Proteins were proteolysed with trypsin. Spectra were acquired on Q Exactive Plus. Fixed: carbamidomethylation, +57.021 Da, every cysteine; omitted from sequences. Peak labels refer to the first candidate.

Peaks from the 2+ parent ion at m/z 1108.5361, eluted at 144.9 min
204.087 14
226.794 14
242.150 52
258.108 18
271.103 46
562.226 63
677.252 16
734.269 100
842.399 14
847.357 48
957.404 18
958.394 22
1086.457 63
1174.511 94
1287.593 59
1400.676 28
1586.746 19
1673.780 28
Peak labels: 271.103 is y2 +HD, 562.226 is y5 +GSF, 677.252 is y6 +D, 734.269 is y7 +G, 847.357 is y8 +L, 1174.511 is y11 +AQQ, 1287.593 is y12 +L, 1400.676 is y13 +L, 1586.746 is y14 +W, 1673.780 is y15 +S, 242.150 is b2 +LQ, 957.404 is y9-H2O, 958.394 is y9-NH3, 1086.457 is y10-NH3, 258.108 is QE internal
Sequence: LQETASWLLAQQLGDGSFHD - secure
Modifications: none
Molecular formula: C98H146N26O33
Theoretical neutral mass: 2215.0546 Da
Precursor error: +1.4 ppm
Precursor neutral mass: 2215.058 Da
Order not fixed by the main ion series: L1-Q2, E3-A5, A10-Q12, G16-F18, H19-D20